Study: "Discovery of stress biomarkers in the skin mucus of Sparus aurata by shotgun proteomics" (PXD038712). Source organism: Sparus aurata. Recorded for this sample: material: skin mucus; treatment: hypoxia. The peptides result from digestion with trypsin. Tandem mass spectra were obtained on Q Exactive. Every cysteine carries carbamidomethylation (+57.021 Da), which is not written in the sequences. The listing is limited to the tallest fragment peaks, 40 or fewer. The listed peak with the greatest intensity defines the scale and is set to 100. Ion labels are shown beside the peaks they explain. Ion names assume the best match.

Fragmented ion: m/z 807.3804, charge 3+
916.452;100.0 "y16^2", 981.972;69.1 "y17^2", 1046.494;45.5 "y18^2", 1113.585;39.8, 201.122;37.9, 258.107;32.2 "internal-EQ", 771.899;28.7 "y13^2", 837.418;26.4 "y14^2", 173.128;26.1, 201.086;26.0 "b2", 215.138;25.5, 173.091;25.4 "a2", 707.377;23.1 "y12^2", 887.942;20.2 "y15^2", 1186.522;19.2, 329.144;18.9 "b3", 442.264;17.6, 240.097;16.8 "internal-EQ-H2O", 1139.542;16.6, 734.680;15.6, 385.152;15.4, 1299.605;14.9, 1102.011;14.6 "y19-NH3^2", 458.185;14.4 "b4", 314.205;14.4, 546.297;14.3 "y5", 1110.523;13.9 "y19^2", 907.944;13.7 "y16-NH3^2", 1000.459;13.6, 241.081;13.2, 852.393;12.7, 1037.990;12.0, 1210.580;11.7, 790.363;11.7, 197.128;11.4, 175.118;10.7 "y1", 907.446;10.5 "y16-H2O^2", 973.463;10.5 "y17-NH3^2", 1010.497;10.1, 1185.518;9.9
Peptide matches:
- AEQEMGTMEQNINRLEGQVSR (firm, 99%)
Monoisotopic mass: 2419.1220 Da | Error: -1.1 ppm | Cleavages seen: 10 of 20 | Source protein: Leucine-rich repeat flightless-interacting protein 2 (LRRFIP2, A0A671XM37) | Residues: 671-691 | Protein's organism: Sparus aurata | Measured neutral mass: 2419.119 Da